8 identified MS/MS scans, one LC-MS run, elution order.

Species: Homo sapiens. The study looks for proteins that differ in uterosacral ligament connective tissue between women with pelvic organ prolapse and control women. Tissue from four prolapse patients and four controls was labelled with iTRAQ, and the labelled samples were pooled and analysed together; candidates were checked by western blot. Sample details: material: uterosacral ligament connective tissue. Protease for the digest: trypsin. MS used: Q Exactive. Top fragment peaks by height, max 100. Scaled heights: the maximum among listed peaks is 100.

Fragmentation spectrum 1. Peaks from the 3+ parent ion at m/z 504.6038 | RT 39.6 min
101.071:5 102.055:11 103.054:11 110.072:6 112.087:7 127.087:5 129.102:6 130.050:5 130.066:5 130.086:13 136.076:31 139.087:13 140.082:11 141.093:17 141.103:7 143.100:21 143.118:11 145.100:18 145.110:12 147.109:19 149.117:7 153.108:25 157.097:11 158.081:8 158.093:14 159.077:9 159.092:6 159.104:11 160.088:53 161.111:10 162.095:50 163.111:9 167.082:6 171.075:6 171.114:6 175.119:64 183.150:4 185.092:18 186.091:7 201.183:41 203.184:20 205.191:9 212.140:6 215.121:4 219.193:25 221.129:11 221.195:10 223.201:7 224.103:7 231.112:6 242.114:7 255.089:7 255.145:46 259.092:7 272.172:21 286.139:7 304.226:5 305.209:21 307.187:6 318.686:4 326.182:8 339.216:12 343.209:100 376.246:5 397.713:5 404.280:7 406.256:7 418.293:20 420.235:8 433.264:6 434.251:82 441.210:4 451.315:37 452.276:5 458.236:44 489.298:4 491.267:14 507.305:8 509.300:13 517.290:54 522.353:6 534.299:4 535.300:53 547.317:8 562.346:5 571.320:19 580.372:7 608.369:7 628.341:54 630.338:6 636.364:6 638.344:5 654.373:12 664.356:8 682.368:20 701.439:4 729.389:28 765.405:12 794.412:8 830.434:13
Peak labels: y1 +R = 175.12; y2 +P = 272.17; y3 +A = 343.21; y4 +D = 458.24; y5 +L = 571.32; y6 +G = 628.34; y7 +T = 729.39; y8 +T = 830.43; b1 +[+304.2054]-E = 434.25; b2 +T = 535.30; b3 +F = 682.37; y1-NH3 = 158.09; y2-NH3 = 255.15; y3-NH3 = 326.18; y4-NH3 = 441.21; b2-H2O = 517.29; b3-H2O = 664.36; b4-H2O = 765.41; a1 = 406.26; a2 = 507.31; a3 = 654.37; GL-CO internal = 143.12; TG internal = 159.08; GL internal = 171.11; GLD internal = 286.14; immonium E = 102.06; immonium R-NH3 = 112.09
Peptide: [+304.2054]-ETFTTGLDAPR, 0.99
Precursor mass error: -2.5 ppm
Matched intensity: 46%
Protein match: Tenascin (TNC, P24821)
Residues: 887-897
Observed mass: 1510.790 Da

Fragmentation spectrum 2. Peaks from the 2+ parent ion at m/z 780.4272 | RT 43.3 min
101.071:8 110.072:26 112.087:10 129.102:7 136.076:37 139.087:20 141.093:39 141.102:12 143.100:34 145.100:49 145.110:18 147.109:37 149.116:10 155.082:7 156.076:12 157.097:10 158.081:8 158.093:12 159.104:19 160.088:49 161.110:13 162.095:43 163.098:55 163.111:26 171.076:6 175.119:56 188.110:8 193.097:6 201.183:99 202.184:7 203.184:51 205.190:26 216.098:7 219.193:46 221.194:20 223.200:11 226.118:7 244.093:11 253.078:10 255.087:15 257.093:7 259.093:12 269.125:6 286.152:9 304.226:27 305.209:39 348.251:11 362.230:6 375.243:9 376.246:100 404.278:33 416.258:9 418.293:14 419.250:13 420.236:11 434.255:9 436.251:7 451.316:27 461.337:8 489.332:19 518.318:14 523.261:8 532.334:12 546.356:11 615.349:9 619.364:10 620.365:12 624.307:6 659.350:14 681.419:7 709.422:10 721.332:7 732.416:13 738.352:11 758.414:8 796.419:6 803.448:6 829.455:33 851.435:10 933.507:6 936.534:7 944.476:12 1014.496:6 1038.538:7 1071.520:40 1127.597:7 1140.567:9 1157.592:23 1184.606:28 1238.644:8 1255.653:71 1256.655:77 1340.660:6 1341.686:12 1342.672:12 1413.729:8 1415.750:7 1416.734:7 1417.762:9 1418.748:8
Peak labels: y1 +R = 175.12; y4 +GYQ = 523.26; y5 +T = 624.31; y6 +N = 738.35; y7 +L = 851.44; y8 +Y = 1014.50; y9 +G = 1071.52; y10 +I = 1184.61; b1 +[+304.2054]-A = 376.25; b2 +I = 489.33; b3 +G = 546.36; b4 +Y = 709.42; b6 +LN = 936.53; y1-NH3 = 158.09; y2-NH3 = 286.15; y6-NH3 = 721.33; a1 = 348.25; a2 = 461.34; a4 = 681.42; immonium Q = 101.07; immonium R-NH3 = 112.09; immonium Y = 136.08
Peptide: [+304.2054]-AIGYLNTGYQR, 0.99
Precursor mass error: -0.8 ppm
Matched intensity: 22%
Protein match: Alpha-2-macroglobulin (A2M, P01023)
Residues: 1004-1014
Observed mass: 1558.840 Da
Probable co-eluting peptide: [+304.2054]-VNVDAVGGEALGR [z=2] - y4 = 416.26; y7 = 659.35; b4 = 732.42; y8 = 758.41; y9 = 829.46; y10 = 944.48; y12 = 1157.59

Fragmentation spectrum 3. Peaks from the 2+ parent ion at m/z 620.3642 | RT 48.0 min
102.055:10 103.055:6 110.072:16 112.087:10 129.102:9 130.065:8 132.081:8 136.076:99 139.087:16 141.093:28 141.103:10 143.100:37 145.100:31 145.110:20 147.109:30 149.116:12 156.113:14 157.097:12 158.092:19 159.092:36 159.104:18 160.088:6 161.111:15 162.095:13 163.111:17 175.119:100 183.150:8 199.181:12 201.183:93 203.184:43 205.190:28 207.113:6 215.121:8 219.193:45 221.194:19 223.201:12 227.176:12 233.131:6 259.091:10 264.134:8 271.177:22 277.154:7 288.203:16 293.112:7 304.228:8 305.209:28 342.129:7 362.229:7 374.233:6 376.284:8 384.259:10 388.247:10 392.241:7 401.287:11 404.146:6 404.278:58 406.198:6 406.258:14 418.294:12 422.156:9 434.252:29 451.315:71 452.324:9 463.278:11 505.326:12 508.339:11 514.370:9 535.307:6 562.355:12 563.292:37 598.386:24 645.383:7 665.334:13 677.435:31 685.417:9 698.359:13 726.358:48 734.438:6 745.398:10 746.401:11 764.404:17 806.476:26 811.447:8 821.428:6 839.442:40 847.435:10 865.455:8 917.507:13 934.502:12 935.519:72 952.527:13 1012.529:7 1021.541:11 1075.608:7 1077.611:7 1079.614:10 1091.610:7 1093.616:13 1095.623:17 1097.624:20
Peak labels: y1 +R = 175.12; y2 +L = 288.20; y3 +L = 401.29; y4 +L = 514.37; y5 +Y = 677.44; y6 +E = 806.48; b1 +[+304.2054]-E = 434.25; b2 +E = 563.29; b3 +Y = 726.36; b4 +L = 839.44; b5 +L = 952.53; y1-NH3 = 158.09; y2-NH3 = 271.18; y3-NH3 = 384.26; b4-H2O = 821.43; a1 = 406.26; a2 = 535.31; a3 = 698.36; a4 = 811.45; EYL internal = 406.20; immonium E = 102.06; immonium R-NH3 = 112.09; immonium Y = 136.08
Peptide: [+304.2054]-EEYLLLR, 0.99
Precursor mass error: -3.1 ppm
Matched intensity: 31%
Protein match: Ras GTPase-activating-like protein IQGAP1 (IQGAP1, P46940)
Residues: 1018-1024
Observed mass: 1238.714 Da

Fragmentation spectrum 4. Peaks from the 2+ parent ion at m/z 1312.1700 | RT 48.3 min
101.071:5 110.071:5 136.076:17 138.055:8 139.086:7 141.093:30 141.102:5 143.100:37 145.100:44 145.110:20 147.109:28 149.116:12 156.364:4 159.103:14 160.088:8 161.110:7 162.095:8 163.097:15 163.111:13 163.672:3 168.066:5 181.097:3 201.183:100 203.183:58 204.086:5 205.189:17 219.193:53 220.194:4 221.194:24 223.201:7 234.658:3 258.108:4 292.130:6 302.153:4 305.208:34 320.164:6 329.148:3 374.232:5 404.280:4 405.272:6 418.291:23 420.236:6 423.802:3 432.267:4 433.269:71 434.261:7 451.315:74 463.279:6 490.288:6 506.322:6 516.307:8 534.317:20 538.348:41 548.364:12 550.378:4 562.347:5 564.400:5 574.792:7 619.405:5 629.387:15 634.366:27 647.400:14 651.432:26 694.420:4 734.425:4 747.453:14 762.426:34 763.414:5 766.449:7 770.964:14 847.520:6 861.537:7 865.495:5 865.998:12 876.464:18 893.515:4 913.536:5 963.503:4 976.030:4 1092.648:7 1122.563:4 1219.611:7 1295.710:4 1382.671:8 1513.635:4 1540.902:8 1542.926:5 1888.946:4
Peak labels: y1 +K[+304.2054] = 451.32; y2 +S = 538.35; y3 +I = 651.43; y4 +D = 766.45; y5 +F = 913.54; b1 +[+304.2054]-Q = 433.27; b2 +T = 534.32; b3 +I = 647.40; b4 +D = 762.43; b5 +N = 876.46; b6 +S = 963.50; b9 +QGA = 1219.61; b10 +Y = 1382.67; b2-H2O = 516.31; b3-H2O = 629.39; a1 = 405.27; a2 = 506.32; a3 = 619.41; GAY internal = 292.13; immonium Q = 101.07; immonium Y = 136.08
Peptide: [+304.2054]-QTIDNSQGAYQEAFDISK[+304.2054], 0.99
Precursor mass error: -5.0 ppm
Matched intensity: 32%
Protein match: 14-3-3 protein theta (YWHAQ, P27348)
Residues: 140-157
Observed mass: 2622.325 Da

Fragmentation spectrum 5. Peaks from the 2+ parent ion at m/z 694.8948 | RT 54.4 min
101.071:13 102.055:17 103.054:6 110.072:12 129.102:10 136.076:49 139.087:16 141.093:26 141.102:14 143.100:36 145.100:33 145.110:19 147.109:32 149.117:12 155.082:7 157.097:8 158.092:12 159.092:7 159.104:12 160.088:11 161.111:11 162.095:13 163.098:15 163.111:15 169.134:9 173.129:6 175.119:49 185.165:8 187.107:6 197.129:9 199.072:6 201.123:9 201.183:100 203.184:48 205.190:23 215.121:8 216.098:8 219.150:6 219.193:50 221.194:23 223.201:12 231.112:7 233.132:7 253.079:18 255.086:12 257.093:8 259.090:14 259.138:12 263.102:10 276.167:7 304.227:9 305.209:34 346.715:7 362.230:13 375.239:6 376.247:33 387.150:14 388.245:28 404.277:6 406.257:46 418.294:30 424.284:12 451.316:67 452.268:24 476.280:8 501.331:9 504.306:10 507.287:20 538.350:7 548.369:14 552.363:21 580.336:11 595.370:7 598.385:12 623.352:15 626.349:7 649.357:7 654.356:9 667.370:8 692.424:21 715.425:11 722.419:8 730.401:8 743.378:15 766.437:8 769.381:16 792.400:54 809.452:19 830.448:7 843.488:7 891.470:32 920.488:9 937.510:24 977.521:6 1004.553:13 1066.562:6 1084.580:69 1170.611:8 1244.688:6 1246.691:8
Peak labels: y1 +R = 175.12; y2 +T = 276.17; y3 +V = 375.24; y4 +T = 476.28; y5 +F = 623.35; y6 +V = 722.42; y7 +S = 809.45; y8 +Q = 937.51; b2 +[+304.2054]-FQ = 580.34; b3 +S = 667.37; b4 +V = 766.44; y1-NH3 = 158.09; y2-NH3 = 259.14; y8-NH3 = 920.49; b3-H2O = 649.36; a1 = 424.28; immonium Q = 101.07
Peptide: [+304.2054]-FQSVFTVTR, 0.90
Precursor mass error: -1.2 ppm
Matched intensity: 13%
Protein match: Complement C1q subcomponent subunit C (C1QC, P02747)
Residues: 118-126
Observed mass: 1387.775 Da

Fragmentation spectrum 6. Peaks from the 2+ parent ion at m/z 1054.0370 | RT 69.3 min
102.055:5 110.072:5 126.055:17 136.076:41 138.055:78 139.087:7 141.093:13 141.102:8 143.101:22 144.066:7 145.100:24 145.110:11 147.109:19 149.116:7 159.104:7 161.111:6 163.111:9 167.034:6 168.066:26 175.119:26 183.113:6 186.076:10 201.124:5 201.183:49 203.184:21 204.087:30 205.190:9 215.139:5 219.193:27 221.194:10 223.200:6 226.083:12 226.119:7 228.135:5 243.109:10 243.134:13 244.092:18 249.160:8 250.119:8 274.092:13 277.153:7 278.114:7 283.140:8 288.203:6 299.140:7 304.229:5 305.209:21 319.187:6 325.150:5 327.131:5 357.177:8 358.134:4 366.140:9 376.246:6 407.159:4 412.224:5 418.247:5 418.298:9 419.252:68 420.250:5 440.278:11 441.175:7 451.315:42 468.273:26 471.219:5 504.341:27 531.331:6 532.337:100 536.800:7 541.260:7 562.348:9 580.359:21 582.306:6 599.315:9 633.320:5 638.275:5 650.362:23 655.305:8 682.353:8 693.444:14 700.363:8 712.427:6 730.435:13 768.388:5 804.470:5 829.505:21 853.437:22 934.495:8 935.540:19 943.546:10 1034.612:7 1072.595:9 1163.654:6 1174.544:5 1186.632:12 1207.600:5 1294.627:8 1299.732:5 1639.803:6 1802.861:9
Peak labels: y1 +R = 175.12; y5 = 633.32; y10 = 1207.60; y11 +S = 1294.63; y14 +MTI = 1639.80; b1 +[+304.2054]-Y = 468.27; b2 +M = 599.32; b3 +T = 700.36; b3-H2O = 682.35; a1 = 440.28; immonium E = 102.06; immonium Y = 136.08
Peptide: [+304.2054]-YMTISGFQIEETIDR, 0.90
Precursor mass error: -0.7 ppm
Matched intensity: 12%
Protein match: Annexin A5 (ANXA5, P08758)
Residues: 213-227
Observed mass: 2106.059 Da

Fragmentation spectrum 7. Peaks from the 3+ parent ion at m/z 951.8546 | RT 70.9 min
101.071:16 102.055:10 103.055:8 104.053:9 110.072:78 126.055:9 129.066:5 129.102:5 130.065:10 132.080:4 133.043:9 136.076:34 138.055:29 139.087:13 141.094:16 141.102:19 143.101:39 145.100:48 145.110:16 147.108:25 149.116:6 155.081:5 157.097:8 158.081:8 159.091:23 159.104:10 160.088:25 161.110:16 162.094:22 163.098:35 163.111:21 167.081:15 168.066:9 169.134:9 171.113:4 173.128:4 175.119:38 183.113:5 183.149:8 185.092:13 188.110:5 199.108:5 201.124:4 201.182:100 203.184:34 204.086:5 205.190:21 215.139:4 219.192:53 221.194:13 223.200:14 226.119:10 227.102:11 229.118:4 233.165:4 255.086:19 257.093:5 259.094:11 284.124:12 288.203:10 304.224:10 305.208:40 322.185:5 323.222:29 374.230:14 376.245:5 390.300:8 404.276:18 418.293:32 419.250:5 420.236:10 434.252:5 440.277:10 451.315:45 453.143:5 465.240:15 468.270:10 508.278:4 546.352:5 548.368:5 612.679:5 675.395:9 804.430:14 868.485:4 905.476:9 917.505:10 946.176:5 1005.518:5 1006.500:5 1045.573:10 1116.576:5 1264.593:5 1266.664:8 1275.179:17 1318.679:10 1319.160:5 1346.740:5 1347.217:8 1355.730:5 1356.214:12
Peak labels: y1 +R = 175.12; y2 +F = 322.19; y9 = 1005.52; b1 +[+304.2054]-L = 418.29; b2 +Q = 546.35; b3 +E = 675.40; b4 +E = 804.43; b5 +I = 917.51; b6 +Q = 1045.57; b17²⁺ = 1266.66; a1 = 390.30; parent-NH3³⁺ = 946.18; immonium Q = 101.07; immonium E = 102.06
Peptide: [+304.2054]-LQEEIQLK[+304.2054]EEAENNLAAFR, 0.90
Precursor mass error: -2.6 ppm
Matched intensity: 12%
Protein match: Desmin (DES, P17661)
Residues: 194-212
Observed mass: 2852.542 Da

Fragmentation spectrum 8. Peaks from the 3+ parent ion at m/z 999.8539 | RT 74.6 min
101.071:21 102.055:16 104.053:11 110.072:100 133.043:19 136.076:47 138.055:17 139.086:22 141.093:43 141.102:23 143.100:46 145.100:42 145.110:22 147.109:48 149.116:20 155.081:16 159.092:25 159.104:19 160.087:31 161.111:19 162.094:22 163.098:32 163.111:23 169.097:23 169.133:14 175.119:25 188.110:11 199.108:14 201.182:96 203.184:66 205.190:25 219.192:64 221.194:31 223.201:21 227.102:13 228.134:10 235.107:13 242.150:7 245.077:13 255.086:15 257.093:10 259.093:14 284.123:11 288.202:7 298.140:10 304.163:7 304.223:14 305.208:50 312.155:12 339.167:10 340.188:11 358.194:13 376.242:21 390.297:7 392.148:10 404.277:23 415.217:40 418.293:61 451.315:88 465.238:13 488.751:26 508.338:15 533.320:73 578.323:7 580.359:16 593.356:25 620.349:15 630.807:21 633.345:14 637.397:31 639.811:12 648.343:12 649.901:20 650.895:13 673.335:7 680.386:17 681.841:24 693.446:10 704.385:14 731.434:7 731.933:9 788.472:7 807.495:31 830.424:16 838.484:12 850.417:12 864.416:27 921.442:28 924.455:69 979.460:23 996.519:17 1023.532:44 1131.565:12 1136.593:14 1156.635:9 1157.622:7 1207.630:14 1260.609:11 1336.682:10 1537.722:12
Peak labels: y1 +K[+304.2054] = 451.32; y2 +E = 580.36; y3 +L = 693.45; y4 +N = 807.50; b3 +[+304.2054]-AQE = 633.35; b4 +A = 704.39; b5 +C[+57.0215] = 864.42; b6 +G = 921.44; b8 +PL = 1131.57; b9 +E = 1260.61; immonium Q = 101.07; immonium E = 102.06; immonium M = 104.05; immonium C(cam) = 133.04
Peptide: [+304.2054]-AQEAC[+57.0215]GPLEMDSALSVVQNLEK[+304.2054], 0.90
Precursor mass error: -0.3 ppm
Matched intensity: 14%
Protein match: Talin-1 (TLN1, Q9Y490)
Residues: 1041-1062
Observed mass: 2996.540 Da